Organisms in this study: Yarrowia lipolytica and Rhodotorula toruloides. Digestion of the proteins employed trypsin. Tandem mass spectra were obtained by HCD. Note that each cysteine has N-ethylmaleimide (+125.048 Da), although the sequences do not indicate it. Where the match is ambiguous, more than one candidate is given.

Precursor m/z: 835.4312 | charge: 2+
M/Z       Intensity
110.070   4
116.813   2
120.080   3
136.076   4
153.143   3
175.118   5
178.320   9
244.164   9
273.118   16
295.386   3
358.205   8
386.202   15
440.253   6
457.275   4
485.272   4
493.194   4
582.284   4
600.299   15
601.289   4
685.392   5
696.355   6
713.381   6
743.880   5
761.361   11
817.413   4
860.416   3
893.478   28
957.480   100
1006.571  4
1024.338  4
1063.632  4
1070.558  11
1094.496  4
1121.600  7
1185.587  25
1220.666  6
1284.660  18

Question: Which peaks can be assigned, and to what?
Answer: 175.118: y1 +R; 761.361: y7; 957.480: y9 +PV; 1070.558: y10 +I; 1185.587: y11 +D; 1284.660: y12 +V; 273.118: b3 +TGN; 386.202: b4 +I; 485.272: b5 +V; 600.299: b6 +D; 713.381: b7 +I; 893.478: y9-CH4SO; 1006.571: y10-CH4SO; 1220.666: y12-CH4SO; 582.284: b6-H2O; 696.355: b7-NH3; 358.205: a4; 457.275: a5

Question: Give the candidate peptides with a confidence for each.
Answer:
#1 TGNIVDIPVGPDM[Oxidation]LGR (confidence 99%)

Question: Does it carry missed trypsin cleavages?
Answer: The peptide contains none.

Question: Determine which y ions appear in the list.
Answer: y1, y7, y9, y10, y11 and y12.